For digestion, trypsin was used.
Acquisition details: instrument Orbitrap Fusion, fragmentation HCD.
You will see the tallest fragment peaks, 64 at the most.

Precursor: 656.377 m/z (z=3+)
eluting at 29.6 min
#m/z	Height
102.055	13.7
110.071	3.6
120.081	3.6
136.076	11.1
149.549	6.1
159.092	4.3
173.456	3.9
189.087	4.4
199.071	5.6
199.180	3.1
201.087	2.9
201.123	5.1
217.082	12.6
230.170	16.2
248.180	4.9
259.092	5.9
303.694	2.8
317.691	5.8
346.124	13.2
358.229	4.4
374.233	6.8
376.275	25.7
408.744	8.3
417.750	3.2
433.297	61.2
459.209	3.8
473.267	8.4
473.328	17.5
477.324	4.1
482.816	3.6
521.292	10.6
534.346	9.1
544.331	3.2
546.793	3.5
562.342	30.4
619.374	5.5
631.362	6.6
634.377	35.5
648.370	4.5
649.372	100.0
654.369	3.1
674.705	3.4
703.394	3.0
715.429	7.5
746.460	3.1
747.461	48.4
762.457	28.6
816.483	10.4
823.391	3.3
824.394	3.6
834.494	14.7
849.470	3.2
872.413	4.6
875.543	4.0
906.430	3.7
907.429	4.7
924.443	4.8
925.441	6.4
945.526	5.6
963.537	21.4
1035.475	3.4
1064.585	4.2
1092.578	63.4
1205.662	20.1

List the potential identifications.
(tmt)-QYIISEELISEGK(tmt)
Probability: 99%

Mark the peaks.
[(102.06, "immonium E"), (136.08, "immonium Y"), (189.09, "int(SE-CO)"), (199.07, "int(SE-H2O)"), (201.12, "int(IS)"), (217.08, "int(SE)"), (230.17, "whole tag"), (259.09, "int(EE)"), (346.12, "int(SEE)"), (358.23, "b1"), (376.28, "y1"), (433.30, "y2"), (459.21, "int(ISEE)"), (521.29, "b2"), (544.33, "y3-H2O"), (562.34, "y3"), (631.36, "y4-H2O"), (634.38, "b3"), (649.37, "y4"), (747.46, "b4"), (762.46, "y5"), (816.48, "b5-H2O"), (834.49, "b5"), (875.54, "y6"), (945.53, "b6-H2O"), (963.54, "b6"), (1064.59, "a7"), (1092.58, "b7"), (1205.66, "b8")]

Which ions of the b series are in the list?
b1, b2, b3, b4, b5, b6, b7 and b8.

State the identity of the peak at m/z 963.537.
Peak at m/z 963.537, assigned b6: the first 6 residues (QYIISE), charge 1+.

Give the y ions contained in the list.
y1, y2, y3, y4, y5 and y6.

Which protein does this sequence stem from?
ADP-sugar pyrophosphatase (NUDT5, Q9UKK9), residues 15 to 27.